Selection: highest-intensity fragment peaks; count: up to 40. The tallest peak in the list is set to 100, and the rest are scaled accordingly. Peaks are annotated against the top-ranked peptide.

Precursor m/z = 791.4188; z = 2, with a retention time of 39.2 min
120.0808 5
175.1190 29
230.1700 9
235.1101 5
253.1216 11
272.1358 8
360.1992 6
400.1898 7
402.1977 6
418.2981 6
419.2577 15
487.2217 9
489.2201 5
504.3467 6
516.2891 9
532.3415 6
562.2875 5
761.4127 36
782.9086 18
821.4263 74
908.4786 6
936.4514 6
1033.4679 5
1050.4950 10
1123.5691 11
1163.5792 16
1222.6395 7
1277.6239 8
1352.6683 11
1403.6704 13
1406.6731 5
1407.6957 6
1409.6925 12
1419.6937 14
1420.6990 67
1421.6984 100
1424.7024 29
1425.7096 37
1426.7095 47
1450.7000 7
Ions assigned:
m/z 120.0808: imm F
m/z 175.1190: y1
m/z 235.1101: int FS
m/z 272.1358: y2-NH3
m/z 360.1992: y3
m/z 419.2577: b1
m/z 504.3467: a2
m/z 516.2891: y5
m/z 532.3415: b2
m/z 761.4127: b4
m/z 782.9086: prec-NH3^2
m/z 821.4263: y8
m/z 908.4786: b5
m/z 936.4514: y9
m/z 1033.4679: y10-NH3
m/z 1050.4950: y10
m/z 1123.5691: b8
m/z 1163.5792: y11
m/z 1222.6395: b9
ID: [+304.2071]-NINDFSAGVANR (prob. 99%)
PTMs: a TMTpro tag on the N-terminus | Formula: C61[13C]7H109N19[15N]2O22 | Precursor error: -0.1 ppm | Intensity explained: 40% | Source protein: Glutamine synthetase (Glul, P15105) | Location: 308-319 | Species: Mus musculus | Order taken from the database: S6-A7, A10-N11

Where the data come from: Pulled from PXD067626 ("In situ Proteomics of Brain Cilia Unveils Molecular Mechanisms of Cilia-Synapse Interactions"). Biological source: Mus musculus. Conditions of this sample: extract: streptavidin-enriched biotinylated proteins; fraction: fraction 7. Proteolytic enzyme: trypsin. Fragment ions were generated by HCD.